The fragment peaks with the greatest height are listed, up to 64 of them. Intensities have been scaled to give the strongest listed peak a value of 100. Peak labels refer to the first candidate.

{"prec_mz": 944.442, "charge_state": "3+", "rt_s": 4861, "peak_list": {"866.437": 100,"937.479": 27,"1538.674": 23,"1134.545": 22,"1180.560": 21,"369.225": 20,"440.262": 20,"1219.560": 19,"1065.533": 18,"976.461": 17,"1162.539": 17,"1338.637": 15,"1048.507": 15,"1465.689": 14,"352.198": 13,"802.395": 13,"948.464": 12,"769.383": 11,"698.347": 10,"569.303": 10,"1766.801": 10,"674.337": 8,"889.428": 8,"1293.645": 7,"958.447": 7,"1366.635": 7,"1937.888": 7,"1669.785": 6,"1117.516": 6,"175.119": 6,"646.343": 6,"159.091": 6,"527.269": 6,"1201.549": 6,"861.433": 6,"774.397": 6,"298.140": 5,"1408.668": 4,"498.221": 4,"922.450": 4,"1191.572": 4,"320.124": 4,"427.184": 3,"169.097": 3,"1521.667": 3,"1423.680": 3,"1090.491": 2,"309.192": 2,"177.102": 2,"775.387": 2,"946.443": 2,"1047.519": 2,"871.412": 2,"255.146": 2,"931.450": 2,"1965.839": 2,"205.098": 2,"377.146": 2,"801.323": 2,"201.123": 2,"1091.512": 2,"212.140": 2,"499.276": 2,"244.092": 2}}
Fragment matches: {"175.119": "y1", "369.225": "y3", "440.262": "y4", "569.303": "y5", "698.347": "y6", "769.383": "y7", "866.437": "y8", "937.479": "y9", "1065.533": "y10", "1180.560": "y11", "1293.645": "y12", "1408.668": "y13", "1465.689": "y14", "1669.785": "y16", "527.269": "b4", "674.337": "b5", "802.395": "b6", "889.428": "b7", "976.461": "b8", "1162.539": "b9", "1219.560": "b10", "1366.635": "b11", "1538.674": "b13", "1766.801": "b15", "255.146": "y2-NH3", "352.198": "y3-NH3", "1047.519": "y10-H2O", "1048.507": "y10-NH3", "871.412": "b7-H2O", "958.447": "b8-H2O", "1201.549": "b10-H2O", "499.276": "a4", "646.343": "a5", "774.397": "a6", "861.433": "a7", "948.464": "a8", "1134.545": "a9", "1191.572": "a10", "1338.637": "a11", "169.097": "AP internal", "177.102": "GF-CO internal", "205.098": "GF internal", "244.092": "DQ internal", "298.140": "PAE internal", "320.124": "FGD internal", "377.146": "GFGD internal", "427.184": "PAEE internal", "498.221": "PAEEA internal", "159.091": "imm W"}
Interpretation: RNQQFQSSWGFGDLDQAPAEEAPPR
Probability correct: 0.75
Measured neutral mass: 2830.304 Da

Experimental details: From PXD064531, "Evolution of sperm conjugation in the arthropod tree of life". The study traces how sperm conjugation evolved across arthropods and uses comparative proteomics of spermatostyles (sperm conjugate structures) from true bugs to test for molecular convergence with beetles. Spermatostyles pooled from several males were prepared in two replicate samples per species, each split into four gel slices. Digestion of the proteins employed trypsin. The mass spectrometer was Orbitrap Fusion Lumos.